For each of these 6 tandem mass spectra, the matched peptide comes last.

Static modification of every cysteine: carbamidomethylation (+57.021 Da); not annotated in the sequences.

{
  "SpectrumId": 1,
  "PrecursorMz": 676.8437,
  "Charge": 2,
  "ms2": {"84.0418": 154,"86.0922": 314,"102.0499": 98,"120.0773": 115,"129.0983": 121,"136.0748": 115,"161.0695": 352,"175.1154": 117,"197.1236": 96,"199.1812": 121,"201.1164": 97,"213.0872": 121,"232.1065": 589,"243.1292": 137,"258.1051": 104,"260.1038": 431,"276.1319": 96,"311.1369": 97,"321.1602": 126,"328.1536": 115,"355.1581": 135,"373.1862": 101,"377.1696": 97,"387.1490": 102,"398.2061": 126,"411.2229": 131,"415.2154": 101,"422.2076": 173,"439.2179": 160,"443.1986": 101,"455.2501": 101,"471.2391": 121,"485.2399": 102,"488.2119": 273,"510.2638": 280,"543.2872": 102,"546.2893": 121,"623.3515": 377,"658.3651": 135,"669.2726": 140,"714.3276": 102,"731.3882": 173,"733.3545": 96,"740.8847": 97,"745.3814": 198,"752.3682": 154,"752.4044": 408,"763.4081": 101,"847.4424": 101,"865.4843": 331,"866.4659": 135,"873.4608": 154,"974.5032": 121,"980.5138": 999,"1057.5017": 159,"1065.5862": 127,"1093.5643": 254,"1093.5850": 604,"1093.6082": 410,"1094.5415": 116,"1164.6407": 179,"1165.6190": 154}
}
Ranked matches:
#1 QMEVVTKGTGFR (prob. 90%)
Chemical formula: C58H97N17O18S
Intensity explained: 15%
Protein's organism: Homo sapiens
Fragment annotation: 260.1038 -> b2; 488.2119 -> b4; 865.4843 -> y8; 873.4608 -> b8; 974.5032 -> b9; 1093.6082 -> y10

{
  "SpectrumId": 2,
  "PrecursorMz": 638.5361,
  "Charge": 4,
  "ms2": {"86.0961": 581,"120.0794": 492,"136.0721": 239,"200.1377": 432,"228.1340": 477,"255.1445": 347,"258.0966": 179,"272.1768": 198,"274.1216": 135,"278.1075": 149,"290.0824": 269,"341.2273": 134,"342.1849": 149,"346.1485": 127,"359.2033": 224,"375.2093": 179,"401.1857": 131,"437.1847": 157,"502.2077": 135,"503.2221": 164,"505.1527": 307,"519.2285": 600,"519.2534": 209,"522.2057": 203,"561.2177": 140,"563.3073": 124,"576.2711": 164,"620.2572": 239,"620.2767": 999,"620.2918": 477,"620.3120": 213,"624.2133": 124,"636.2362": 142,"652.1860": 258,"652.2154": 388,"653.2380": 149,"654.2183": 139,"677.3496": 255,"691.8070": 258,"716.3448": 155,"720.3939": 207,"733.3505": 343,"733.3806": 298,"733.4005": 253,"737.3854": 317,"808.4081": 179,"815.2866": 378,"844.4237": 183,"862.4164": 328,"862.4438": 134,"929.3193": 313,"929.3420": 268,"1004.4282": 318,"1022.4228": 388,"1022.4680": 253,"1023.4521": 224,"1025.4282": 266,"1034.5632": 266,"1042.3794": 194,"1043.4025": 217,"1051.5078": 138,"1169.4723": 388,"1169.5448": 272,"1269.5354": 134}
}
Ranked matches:
#1 CPSCFYNLLNLFCELTCSPR (prob. 99%)
Chemical formula: C110H167N29O33S4
Intensity explained: 39%
Protein's organism: Homo sapiens
Fragment annotation: 86.0961 -> imm. L/I; 120.0794 -> imm. F; 255.1445 -> y2-NH3; 272.1768 -> y2; 359.2033 -> y3; 502.2077 -> y4-NH3; 505.1527 -> b4; 519.2285 -> y4; 620.2767 -> y5; 652.2154 -> b5; 716.3448 -> y6-NH3; 733.3806 -> y6; 815.2866 -> b6; 862.4164 -> y7; 929.3193 -> b7; 1004.4282 -> y8-H2O; 1022.4228 -> y8; 1269.5354 -> b10

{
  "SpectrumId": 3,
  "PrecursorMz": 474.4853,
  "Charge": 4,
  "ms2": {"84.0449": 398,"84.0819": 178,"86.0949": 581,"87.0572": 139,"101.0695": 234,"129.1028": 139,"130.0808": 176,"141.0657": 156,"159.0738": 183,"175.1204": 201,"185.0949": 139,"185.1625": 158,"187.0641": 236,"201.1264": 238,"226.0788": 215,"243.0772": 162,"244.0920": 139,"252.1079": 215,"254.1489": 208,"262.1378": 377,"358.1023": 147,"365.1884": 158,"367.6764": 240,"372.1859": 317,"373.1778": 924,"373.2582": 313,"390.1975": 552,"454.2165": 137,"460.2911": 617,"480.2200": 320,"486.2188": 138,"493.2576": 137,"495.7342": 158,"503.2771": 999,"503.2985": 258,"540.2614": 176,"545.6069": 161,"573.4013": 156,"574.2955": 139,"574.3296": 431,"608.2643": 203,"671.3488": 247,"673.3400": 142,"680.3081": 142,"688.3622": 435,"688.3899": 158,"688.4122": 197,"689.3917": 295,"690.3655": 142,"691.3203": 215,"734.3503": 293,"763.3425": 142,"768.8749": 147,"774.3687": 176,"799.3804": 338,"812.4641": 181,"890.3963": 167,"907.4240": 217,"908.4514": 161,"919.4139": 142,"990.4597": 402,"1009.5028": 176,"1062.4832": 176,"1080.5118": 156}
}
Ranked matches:
#1 ADLQNHLDTAQNALQDK (prob. 99%)
Chemical formula: C78H127N25O30
Intensity explained: 55%
Protein's organism: Homo sapiens
Fragment annotation: 84.0449 -> imm. Q-NH3; 84.0819 -> imm. K-NH3; 86.0949 -> imm. L/I; 101.0695 -> imm. Q; 129.1028 -> y1-H2O; 159.0738 -> a2; 244.0920 -> int. QD; 252.1079 -> int. NH; 262.1378 -> y2; 372.1859 -> y3-H2O; 373.1778 -> y3-NH3; 390.1975 -> y3; 454.2165 -> b8++; 480.2200 -> int. NHLD; 495.7342 -> b9-H2O++; 503.2771 -> y4; 540.2614 -> b10++; 574.3296 -> y5; 671.3488 -> y6-NH3; 688.3622 -> y6; 734.3503 -> y13++; 799.3804 -> y7-NH3; 890.3963 -> b8-NH3; 907.4240 -> b8; 990.4597 -> b9-H2O; 1062.4832 -> b10-NH3

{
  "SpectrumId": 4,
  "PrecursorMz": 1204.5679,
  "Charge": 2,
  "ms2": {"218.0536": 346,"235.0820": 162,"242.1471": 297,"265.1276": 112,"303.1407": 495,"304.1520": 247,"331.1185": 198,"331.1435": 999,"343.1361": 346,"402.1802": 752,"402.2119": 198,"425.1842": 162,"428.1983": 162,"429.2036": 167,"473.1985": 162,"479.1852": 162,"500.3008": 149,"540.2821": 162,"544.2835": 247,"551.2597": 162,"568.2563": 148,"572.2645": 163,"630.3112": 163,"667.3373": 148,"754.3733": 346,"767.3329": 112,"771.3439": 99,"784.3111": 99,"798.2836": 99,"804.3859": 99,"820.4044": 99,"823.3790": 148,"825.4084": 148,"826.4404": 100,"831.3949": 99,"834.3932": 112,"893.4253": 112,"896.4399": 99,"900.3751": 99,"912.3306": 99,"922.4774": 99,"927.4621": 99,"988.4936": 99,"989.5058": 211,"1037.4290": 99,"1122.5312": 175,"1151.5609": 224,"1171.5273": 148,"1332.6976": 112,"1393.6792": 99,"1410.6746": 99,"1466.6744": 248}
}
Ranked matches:
#1 CGIAVAPVSSWEYYASVYTER (prob. 90%)
Chemical formula: C109H158N26O34S
Intensity explained: 24%
Protein's organism: Homo sapiens
Fragment annotation: 331.1435 -> b3; 402.1802 -> b4; 667.3373 -> y5; 754.3733 -> y6; 825.4084 -> y7

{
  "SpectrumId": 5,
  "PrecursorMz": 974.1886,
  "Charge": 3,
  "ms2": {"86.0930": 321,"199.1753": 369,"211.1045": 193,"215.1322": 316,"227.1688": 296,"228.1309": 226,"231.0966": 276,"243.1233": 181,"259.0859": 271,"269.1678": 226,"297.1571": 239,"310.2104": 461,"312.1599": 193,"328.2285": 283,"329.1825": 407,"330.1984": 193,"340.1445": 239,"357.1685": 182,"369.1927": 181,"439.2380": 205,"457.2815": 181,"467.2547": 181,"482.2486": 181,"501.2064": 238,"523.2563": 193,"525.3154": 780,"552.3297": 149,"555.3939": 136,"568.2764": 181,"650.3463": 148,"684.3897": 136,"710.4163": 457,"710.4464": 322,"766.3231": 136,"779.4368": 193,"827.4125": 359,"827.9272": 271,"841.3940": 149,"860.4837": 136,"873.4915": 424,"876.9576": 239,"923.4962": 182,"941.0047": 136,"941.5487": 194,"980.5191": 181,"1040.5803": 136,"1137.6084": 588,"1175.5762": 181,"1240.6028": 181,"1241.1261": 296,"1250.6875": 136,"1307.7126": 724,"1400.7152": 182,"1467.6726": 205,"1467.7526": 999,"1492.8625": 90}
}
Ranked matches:
#1 IITILEEEVQVSVCGLYTYGKPVPGR (prob. 90%)
Chemical formula: C132H214N32O40S
Intensity explained: 38%
Protein's organism: Bos taurus
Fragment annotation: 310.2104 -> b3-H2O; 328.2285 -> b3; 525.3154 -> y5; 827.4125 -> y15++; 873.4915 -> y8; 876.9576 -> y16++; 923.4962 -> b8-H2O; 941.0047 -> y17++; 1040.5803 -> b9; 1137.6084 -> y10; 1175.5762 -> y21-NH3++; 1250.6875 -> y11; 1307.7126 -> y12; 1467.7526 -> y13

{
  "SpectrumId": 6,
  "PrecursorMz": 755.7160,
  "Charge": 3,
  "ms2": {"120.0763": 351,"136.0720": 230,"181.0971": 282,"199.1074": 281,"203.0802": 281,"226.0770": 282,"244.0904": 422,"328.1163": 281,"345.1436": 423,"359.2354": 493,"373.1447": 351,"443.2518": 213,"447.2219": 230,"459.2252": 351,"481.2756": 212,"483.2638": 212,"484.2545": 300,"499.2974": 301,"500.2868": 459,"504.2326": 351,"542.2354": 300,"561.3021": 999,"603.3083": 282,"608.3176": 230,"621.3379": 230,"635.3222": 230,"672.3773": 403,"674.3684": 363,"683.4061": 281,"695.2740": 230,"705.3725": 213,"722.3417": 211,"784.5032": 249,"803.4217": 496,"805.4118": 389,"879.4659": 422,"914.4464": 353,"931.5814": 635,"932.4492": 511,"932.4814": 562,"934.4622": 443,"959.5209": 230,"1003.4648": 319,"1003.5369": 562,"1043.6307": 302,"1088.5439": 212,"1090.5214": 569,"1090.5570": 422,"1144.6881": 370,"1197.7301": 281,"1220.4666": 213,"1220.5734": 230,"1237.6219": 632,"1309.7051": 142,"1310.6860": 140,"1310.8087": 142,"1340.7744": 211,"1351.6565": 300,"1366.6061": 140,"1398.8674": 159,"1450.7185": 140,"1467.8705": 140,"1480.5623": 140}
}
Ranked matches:
#1 ENFIPTIVNFSAEEISDAIR (prob. 90%)
Chemical formula: C101H157N25O34
Intensity explained: 27%
Protein's organism: Homo sapiens
Fragment annotation: 244.0904 -> b2; 359.2354 -> y3; 373.1447 -> b3-H2O; 561.3021 -> y5; 803.4217 -> y7; 914.4464 -> y8-H2O; 932.4814 -> y8; 1090.5214 -> y10; 1220.5734 -> y11-NH3; 1237.6219 -> y11; 1351.6565 -> y12; 1450.7185 -> y13

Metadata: The sample was taken from Homo sapiens. Tryptic digest of 4 µg cell lysate injected directly on a 2 m, 100 µm i.d. monolithic silica C18 capillary column; 8 h gradient at 500 nL/min; TripleTOF 5600; UniProt search, 1% FDR. The peptides come from proteins digested with trypsin. MS used: TripleTOF 5600.